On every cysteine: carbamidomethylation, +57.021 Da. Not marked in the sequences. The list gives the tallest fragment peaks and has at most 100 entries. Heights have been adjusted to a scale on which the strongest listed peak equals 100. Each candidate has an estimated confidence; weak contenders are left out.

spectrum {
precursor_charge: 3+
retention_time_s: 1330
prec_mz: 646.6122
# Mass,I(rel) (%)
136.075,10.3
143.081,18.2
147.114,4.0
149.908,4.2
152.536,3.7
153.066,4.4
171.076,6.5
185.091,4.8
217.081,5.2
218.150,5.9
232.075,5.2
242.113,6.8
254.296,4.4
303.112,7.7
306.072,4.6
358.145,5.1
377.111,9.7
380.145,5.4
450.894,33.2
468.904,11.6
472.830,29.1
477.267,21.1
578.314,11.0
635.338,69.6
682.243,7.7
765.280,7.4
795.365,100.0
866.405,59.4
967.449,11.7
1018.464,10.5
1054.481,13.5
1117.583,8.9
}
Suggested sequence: AACTDYTTSTACGTSTAAK
Match probability: 0.99
Next best: n/a
Chemical formula: C76H124N22O33S2; Precursor error: +0.3 ppm; Matched intensity: 73%; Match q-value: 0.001; Protein match: 51A surface protein (Q94710); Taxon: Paramecium tetraurelia; Observed mass: 1936.815 Da; Residues whose order the peaks leave open: T4-Y6, S15-A17
Fragment ions: immonium Y 136.075 | b2 143.081 | y1 147.114 | int. TD 217.081 | y2 218.150 | int. AC 232.075 | b3 303.112 | int. CTD 377.111 | int. TDY 380.145 | y5 477.267 | y6 578.314 | y7 635.338 | b6 682.243 | b7-H2O 765.280 | y8 795.365 | y9 866.405 | y10 967.449 | y11 1054.481

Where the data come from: Species sampled: Paramecium tetraurelia. Cleaved with trypsin. The spectra were recorded on timsTOF Pro 2.